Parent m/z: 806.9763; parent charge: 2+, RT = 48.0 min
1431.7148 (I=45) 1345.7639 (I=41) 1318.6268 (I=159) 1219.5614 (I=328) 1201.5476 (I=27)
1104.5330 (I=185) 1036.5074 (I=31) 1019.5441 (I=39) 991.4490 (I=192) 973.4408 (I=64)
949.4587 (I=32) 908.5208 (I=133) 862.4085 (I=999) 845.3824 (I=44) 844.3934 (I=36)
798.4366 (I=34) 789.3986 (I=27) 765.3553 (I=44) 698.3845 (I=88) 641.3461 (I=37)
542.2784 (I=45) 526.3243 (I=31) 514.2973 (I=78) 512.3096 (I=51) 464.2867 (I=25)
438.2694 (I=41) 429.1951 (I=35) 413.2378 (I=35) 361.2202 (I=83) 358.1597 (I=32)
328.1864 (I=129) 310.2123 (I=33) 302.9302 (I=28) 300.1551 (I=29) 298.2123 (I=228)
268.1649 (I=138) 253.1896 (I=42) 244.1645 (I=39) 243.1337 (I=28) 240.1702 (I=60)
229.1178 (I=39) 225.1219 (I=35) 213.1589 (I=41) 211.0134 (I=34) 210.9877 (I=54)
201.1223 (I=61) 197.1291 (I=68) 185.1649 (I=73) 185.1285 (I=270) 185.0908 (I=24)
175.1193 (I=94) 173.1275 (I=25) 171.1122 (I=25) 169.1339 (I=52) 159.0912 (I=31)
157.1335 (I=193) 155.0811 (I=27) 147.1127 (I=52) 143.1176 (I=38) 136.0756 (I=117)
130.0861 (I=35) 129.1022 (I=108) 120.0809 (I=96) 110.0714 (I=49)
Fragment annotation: y1+ +K 147.1127, y6+ 514.2973, y8+ +PS 698.3845, y10+ +PL 908.5208, b2+ +(+26)-LQ 268.1649, b4+ +PV 464.2867, y1-H2O+ 129.1022, y1-NH3+ 130.0861, y11-NH3+ 1019.5441, a2+ 240.1702
Best match: (+26)-LQPVLQPLPSPGVGGK (40%) or anything else (60%)
Precursor neutral mass: 1611.938 Da

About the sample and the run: Taxonomy: Homo sapiens. Recorded for this sample: extract: 3-10 kDa ultrafiltration fraction. The peptides come from proteins digested with trypsin. Mass spectrometer: Orbitrap Fusion Lumos. Fragmentation method: HCD.